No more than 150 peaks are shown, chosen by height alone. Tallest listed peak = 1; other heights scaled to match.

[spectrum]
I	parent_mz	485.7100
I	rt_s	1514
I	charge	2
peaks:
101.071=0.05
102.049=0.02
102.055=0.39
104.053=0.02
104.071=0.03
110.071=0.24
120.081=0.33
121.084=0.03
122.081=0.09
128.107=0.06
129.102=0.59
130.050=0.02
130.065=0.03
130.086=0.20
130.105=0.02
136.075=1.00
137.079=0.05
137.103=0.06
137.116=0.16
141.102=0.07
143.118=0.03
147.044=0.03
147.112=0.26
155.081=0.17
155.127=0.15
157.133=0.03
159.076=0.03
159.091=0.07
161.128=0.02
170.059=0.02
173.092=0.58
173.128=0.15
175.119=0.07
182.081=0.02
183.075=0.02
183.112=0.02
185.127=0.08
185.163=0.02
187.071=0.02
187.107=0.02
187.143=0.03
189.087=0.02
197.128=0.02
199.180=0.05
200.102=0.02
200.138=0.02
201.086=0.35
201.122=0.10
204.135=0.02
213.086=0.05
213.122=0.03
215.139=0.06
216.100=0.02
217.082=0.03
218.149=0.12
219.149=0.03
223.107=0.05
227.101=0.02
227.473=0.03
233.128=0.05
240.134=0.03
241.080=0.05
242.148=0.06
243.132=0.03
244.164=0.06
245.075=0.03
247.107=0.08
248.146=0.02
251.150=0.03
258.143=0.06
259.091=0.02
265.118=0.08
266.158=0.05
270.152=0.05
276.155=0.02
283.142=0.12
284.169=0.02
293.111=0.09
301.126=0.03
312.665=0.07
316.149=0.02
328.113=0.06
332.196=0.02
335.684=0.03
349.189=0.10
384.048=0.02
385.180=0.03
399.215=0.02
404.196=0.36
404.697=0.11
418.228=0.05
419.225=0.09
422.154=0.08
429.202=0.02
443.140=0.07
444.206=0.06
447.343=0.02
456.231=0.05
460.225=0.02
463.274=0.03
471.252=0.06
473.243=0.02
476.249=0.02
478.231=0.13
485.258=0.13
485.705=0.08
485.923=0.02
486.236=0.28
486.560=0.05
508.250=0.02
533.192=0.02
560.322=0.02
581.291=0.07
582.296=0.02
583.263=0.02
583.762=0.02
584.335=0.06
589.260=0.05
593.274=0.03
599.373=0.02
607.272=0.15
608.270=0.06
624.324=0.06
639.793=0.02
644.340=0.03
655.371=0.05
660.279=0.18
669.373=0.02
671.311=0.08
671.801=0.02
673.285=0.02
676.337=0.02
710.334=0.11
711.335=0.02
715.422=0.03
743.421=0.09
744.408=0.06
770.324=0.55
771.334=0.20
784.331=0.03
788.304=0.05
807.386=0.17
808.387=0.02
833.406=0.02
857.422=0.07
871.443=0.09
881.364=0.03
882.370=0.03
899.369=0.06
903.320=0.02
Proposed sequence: AQ[Deamidated]YEEMAK (0.99)
PTMs: deamidation on Q2 | Formula: C41H63N9O16S | Monoisotopic mass: 969.4113 Da | Precursor mass error: -6.1 ppm | Protein: Keratin, type II cytoskeletal 7 (KRT7, P08729) | Residues: 266-273
Peak annotations: 102.055 is immonium E, 104.053 is immonium M, 129.102 is y1-H2O, 130.086 is y1-NH3, 136.075 is immonium Y, 137.079 is immonium Y+i, 147.112 is y1, 173.092 is a2, 183.075 is b2-H2O, 200.138 is y2-H2O, 201.086 is b2, 201.122 is y2-NH3, 218.149 is y2, 349.189 is y3, 422.154 is Q[Deamidated]YE internal, 460.225 is y4-H2O, 478.231 is y4, 589.260 is y5-H2O, 607.272 is y5, 608.270 is y5+i, 881.364 is y7-H2O, 882.370 is y7-H2O+i, 899.369 is y7

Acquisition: Species: Homo sapiens. Protease for the digest: trypsin. Fragmentation | HCD.